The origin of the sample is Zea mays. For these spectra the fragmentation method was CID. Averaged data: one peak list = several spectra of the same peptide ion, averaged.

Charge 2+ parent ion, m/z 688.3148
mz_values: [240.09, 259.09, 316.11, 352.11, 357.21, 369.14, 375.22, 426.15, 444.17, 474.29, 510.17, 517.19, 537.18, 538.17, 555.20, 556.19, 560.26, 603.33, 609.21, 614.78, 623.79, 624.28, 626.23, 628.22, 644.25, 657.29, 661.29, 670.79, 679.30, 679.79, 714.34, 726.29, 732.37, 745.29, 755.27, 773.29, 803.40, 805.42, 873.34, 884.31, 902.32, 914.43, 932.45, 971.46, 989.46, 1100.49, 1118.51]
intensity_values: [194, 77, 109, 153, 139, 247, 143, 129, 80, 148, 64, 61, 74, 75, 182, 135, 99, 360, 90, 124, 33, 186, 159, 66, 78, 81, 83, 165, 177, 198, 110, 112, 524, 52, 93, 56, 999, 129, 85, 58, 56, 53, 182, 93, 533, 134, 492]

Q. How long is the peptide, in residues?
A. A total of 12 residues.

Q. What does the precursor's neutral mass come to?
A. 1374.615 Da, calculated as (m/z − 1.00728) × 2.

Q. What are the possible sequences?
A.
#1 EQEGEAEEVEVK 99%

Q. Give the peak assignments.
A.
- 375.22: y3
- 474.29: y4
- 603.33: y5
- 732.37: y6
- 803.40: y7
- 932.45: y8
- 989.46: y9
- 1118.51: y10
- 623.79: y11 2+
- 444.17: b4
- 644.25: b6
- 773.29: b7
- 902.32: b8
- 357.21: y3-H2O
- 914.43: y8-H2O
- 971.46: y9-H2O
- 1100.49: y10-H2O
- 614.78: y11-H2O 2+
- 240.09: b2-H2O
- 369.14: b3-H2O
- 426.15: b4-H2O
- 555.20: b5-H2O
- 556.19: b5-NH3
- 626.23: b6-H2O
- 755.27: b7-H2O
- 884.31: b8-H2O
- 745.29: a7
- 679.30: precursor-H2O 2+
- 679.79: precursor-NH3 2+
- 259.09: int. EE
- 316.11: int. EGE

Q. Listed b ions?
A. b4, b6, b7 and b8.

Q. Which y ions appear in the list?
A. y3, y4, y5, y6, y7, y8, y9, y10 and y11.

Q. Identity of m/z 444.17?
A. The m/z 444.17 peak is b4, meaning the first 4 residues (EQEG), charge 1+.